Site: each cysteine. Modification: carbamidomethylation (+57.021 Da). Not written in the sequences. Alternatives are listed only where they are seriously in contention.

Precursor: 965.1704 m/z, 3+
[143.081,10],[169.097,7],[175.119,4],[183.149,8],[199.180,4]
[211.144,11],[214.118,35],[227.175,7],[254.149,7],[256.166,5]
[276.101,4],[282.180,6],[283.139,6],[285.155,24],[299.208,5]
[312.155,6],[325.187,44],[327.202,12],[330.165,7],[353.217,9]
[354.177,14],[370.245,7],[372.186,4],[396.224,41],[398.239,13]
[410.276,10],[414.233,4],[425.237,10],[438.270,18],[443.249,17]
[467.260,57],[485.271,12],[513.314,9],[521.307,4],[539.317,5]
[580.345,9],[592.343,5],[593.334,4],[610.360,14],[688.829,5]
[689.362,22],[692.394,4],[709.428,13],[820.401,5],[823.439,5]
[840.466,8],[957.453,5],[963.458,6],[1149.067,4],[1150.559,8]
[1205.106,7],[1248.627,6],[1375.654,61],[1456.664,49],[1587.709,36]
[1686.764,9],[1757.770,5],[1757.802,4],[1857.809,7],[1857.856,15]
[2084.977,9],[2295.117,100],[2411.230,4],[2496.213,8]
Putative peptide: AAAALSLPLNITAVMPLCEHMPSGMAVK
Assignment confidence: 0.90
Explained intensity: 46%
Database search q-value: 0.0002
Protein: Cytosol aminopeptidase (loopin-1, Q7K2S9)
Residues: 323-350
Protein's organism: Drosophila melanogaster
Precursor neutral mass: 2892.489 Da
Residues whose order the peaks leave open: L7-T12, P16-E19, P22-K28
Peak identities: b2+ (143.081), b3+ (214.118), internal-AAL (256.166), internal-SGM (276.101), b4+ (285.155), y3-H2O+ (299.208), internal-PLN (325.187), internal-AAAL (327.202), a5+ (370.245), b5+ (398.239), internal-LPLN (438.270), b6-H2O+ (467.260), b6+ (485.271), internal-PLNIT (539.317), b7-H2O+ (580.345), y7+ (689.362), y8+ (820.401), y9+ (957.453), y22++ (1205.106), y23++ (1248.627), y13+ (1456.664), y14+ (1587.709), y15+ (1686.764), y16+ (1757.802), y23+ (2496.213)

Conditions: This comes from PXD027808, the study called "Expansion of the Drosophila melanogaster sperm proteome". The sample material stems from Drosophila melanogaster. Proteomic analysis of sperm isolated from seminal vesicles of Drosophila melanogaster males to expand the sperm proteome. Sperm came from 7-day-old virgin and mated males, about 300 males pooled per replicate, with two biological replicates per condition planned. Digestion of the proteins employed trypsin. Source instrument: Q Exactive.